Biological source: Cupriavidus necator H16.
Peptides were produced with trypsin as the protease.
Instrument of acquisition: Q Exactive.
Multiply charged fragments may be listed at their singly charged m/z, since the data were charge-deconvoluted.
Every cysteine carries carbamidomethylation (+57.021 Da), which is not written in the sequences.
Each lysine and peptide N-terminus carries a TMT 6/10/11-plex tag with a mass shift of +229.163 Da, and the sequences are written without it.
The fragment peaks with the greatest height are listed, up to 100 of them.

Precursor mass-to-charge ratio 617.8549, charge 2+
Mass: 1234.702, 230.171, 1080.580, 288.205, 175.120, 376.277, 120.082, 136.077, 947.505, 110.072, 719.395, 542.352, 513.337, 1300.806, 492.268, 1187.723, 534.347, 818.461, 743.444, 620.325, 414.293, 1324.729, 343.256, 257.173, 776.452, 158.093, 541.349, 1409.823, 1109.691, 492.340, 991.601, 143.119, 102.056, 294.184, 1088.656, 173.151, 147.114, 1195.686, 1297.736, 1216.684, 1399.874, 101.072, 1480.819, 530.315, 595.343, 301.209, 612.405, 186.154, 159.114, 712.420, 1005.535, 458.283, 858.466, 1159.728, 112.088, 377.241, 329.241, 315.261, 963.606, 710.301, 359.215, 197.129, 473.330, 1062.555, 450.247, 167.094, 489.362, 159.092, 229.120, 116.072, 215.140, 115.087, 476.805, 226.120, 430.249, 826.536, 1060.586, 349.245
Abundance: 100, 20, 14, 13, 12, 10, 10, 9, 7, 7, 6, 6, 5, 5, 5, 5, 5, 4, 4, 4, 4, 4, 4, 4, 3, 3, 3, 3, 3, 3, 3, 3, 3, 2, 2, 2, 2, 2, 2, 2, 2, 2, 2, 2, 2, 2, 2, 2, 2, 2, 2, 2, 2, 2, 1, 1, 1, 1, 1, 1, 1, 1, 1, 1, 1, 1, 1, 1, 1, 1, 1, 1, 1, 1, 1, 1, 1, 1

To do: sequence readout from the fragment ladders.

The precursor has m/z 617.8549 and charge 2+, which gives a neutral mass of 1233.695 Da.

Start at 19.018 (water plus a proton) and follow the y series from the C-terminus:
y1 175.120: +156.102 = R
y2 288.205: +113.085 = L/I
y 743.444: +455.239 = a gap, not read here
y 858.466: +115.022 = D
From: last y ion; to: whole peptide (MH+); difference: 376.24 = F with the terminal +229.16

Series: b; read from: N-terminus; start: a proton (1.007):
b1 377.241: +376.234 = F with the terminal +229.16
b2 492.268: +115.027 = D
b3 620.325: +128.057 = Q
b4 719.395: +99.070 = V
b5 818.461: +99.066 = V
b6 947.505: +129.044 = E
b7 1060.586: +113.081 = L/I
Delta mass, final b ion to full peptide (MH+ minus water): 156.11 = R

The matched peptide is FDQVVELR, calculated mass 1233.692 Da. Note that the steps do not separate L from I.

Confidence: almost certain
What each peak is:
175.120 y1
288.205 y2
743.444 y6
858.466 y7
377.241 b1
492.268 b2
620.325 b3
719.395 b4
818.461 b5
947.505 b6
1060.586 b7
158.093 y1-NH3
349.245 a1
1234.702 precursor
101.072 immonium Q
102.056 immonium E
112.088 immonium R-NH3
120.082 immonium F
230.171 intact tag